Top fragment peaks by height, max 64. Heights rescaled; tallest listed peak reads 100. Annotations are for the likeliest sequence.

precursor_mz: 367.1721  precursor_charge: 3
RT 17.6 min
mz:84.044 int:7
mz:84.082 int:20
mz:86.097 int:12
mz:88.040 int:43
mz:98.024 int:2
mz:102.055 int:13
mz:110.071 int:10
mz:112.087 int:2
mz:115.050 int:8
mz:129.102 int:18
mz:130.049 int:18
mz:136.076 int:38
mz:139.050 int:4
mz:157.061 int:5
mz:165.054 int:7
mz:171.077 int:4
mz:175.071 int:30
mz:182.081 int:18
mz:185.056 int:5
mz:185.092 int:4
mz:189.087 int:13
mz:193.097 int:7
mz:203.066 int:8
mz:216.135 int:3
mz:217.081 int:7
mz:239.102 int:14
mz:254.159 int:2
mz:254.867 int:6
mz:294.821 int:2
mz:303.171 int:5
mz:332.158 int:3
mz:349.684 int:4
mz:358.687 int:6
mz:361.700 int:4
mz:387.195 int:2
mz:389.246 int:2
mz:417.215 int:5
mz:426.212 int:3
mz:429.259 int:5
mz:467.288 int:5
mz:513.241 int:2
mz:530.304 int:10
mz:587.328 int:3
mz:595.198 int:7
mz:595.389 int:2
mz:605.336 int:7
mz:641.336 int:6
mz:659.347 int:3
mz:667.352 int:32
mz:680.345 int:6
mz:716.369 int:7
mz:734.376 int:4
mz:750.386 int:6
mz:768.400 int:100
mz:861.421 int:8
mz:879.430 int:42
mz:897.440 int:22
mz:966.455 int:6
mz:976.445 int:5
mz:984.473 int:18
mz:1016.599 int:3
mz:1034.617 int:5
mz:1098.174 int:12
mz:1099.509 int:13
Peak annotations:
mz,ion
182.081,y1+ +Y
239.102,y2+ +G
667.352,y6+
768.400,y7+ +T
897.440,y8+ +E
984.473,y9+ +S
203.066,b2+ +DS
750.386,y7-H2O+
879.430,y8-H2O+
966.455,y9-H2O+
185.056,b2-H2O+
88.040,a1+
175.071,a2+
189.087,internal SE-CO
216.135,internal SK
217.081,internal SE
429.259,internal GRSK
84.044,E-H2O immonium
84.082,K-NH3 immonium
102.055,E immonium
112.087,R-NH3 immonium
136.076,Y immonium
Candidate sequences:
#1 DSETGRSKGY | 0.99
Molecular formula: C44H70N14O19
Monoisotopic mass: 1098.4942 Da
Share of listed intensity explained: 64%
Bond coverage: 6 of 9
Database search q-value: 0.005
Protein: RNA-binding protein 39 (RBM39, Q14498)
Residues: 284-293

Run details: Sampled organism(s): Homo sapiens. Conditions of this sample: extract: MHC class I immunoprecipitated peptides. No protease digestion was performed before the peptides were measured. The instrument used was orbitrap.